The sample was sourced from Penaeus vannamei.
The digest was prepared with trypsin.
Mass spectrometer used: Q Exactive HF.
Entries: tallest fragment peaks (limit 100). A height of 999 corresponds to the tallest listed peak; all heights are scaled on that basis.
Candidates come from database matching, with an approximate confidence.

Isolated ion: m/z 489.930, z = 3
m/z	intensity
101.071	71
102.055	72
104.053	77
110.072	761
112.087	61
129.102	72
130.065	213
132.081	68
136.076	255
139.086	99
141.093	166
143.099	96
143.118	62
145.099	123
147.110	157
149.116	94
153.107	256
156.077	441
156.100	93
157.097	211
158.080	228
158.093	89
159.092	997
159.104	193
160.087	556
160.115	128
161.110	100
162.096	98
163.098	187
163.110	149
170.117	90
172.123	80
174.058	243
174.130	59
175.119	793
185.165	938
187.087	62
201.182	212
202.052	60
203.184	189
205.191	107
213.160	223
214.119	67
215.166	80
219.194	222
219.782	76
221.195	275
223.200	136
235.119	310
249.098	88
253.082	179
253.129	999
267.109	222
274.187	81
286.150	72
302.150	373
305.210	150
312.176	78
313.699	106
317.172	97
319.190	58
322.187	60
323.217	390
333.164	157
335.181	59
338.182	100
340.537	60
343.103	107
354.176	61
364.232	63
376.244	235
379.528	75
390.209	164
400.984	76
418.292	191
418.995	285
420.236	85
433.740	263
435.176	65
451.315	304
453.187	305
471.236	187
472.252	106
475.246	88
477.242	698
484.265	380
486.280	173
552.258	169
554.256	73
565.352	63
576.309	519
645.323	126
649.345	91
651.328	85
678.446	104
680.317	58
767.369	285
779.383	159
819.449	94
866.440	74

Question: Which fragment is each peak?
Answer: 175.119 (y1 +R), 390.209 (y3 +SQ), 477.242 (y4 +S), 576.309 (y5 +V), 267.109 (b2 +EH), 453.187 (b3 +W), 552.258 (b4 +V), 651.328 (b5 +V), 779.383 (b7 +AG), 158.093 (y1-NH3), 286.150 (y2-NH3), 249.098 (b2-H2O), 435.176 (b3-H2O), 102.055 (a1), 101.071 (imm Q), 110.072 (imm H), 112.087 (imm R-NH3), 159.092 (imm W)

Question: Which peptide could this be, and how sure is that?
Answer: EHWVVAGIVSSQR
Match confidence: 99%
Close rivals: nothing close

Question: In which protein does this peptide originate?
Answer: Peptidase S1 domain-containing protein (C7M84_024683, A0A3R7QXM8), residues 109 to 121.

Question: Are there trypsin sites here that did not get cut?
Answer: None present.

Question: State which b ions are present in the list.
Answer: b2, b3, b4, b5 and b7.